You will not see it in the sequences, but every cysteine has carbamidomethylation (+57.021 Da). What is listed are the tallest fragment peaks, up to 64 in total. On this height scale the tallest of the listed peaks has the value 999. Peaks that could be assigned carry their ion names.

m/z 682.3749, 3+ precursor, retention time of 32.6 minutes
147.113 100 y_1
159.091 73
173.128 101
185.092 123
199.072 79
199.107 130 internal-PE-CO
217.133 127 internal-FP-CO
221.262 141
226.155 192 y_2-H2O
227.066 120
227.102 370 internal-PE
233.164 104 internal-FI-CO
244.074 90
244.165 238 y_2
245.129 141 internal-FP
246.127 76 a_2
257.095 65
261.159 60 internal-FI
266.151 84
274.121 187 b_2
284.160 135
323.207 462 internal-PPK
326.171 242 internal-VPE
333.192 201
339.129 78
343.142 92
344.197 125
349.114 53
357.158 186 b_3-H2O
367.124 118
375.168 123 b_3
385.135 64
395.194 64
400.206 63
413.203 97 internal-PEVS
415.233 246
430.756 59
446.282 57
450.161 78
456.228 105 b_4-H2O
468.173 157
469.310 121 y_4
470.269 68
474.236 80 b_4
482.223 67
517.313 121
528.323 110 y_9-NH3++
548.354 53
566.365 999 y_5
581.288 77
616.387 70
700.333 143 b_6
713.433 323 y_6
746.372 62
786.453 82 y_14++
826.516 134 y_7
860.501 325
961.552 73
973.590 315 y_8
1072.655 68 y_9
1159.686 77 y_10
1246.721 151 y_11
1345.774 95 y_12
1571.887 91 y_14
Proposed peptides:
- ICTVPEVSSVFIFPPKPK (0.99)
Elemental formula: C97H153N21O25S
Calculated monoisotopic mass: 2044.1067 Da
Matched intensity: 63%
Backbone bonds with an ion: 14 of 17
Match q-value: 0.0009
Measured neutral mass: 2044.103 Da
Peptide ends: one end was not made by the enzyme
Residues the ladder does not order: I1-C2, P5-E6, P15-K16

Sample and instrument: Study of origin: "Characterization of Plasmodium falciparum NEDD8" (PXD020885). The sample is from Saccharomyces cerevisiae. Enzymatic digestion was performed using trypsin. These are HCD spectra acquired on Q Exactive HF.